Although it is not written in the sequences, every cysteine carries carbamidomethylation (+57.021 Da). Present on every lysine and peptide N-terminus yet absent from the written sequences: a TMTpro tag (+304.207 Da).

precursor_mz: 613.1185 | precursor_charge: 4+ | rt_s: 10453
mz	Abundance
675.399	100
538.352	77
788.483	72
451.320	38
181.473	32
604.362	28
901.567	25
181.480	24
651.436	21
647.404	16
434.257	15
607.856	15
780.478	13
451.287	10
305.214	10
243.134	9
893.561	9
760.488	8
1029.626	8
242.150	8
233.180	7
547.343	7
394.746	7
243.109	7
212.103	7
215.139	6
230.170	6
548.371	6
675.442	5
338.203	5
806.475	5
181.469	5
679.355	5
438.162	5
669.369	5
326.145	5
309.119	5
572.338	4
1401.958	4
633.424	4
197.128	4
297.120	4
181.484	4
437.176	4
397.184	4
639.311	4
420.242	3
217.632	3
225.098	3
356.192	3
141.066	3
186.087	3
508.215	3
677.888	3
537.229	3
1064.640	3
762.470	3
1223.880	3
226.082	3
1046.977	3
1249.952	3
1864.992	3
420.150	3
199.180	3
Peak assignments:
| m/z | ion |
|---|---|
| 451.320 | y1 +K |
| 538.352 | y2 +S |
| 651.436 | y3 +L |
| 780.478 | y4 +E |
| 893.561 | y5 +L |
| 434.257 | b1 +E |
| 547.343 | b2 +I |
| 604.362 | b3 +G |
| 675.399 | b4 +A |
| 788.483 | b5 +I |
| 901.567 | b6 +L |
| 1029.626 | b7 +Q |
| 633.424 | y3-H2O |
| 762.470 | y4-H2O |
| 647.404 | a4 |
| 760.488 | a5 |
| 186.087 | NA internal |
| 215.139 | LE-CO internal |
| 242.150 | LQ internal |
| 243.109 | QN internal |
| 243.134 | LE internal |
| 356.192 | LQN internal |
| 305.214 | tag ion |
Interpretation: EIGAILQNAGTAILELSK (confidence 0.99)
Chemical formula: C97[13C]14H191N23[15N]4O33; Theoretical neutral mass: 2448.4449 Da; Share of listed intensity explained: 68%; Bond coverage: 12 of 17; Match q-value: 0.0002; Protein's organism: Mus musculus; Precursor neutral mass: 2448.445 Da; Residues the ladder does not order: N8-I13

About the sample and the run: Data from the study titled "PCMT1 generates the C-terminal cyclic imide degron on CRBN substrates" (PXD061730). The study covers Homo sapiens and Mus musculus. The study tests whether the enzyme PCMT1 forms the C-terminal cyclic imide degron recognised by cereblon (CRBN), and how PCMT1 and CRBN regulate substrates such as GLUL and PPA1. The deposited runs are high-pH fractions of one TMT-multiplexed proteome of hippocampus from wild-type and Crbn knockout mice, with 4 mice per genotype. Recorded for this sample: run type: fraction series; material: hippocampus; tmt channels: wild type and Crbn knockout mice (4 each); fraction: 10. Enzyme: trypsin. The measurements used Orbitrap Eclipse as the mass spectrometer and HCD for fragmentation.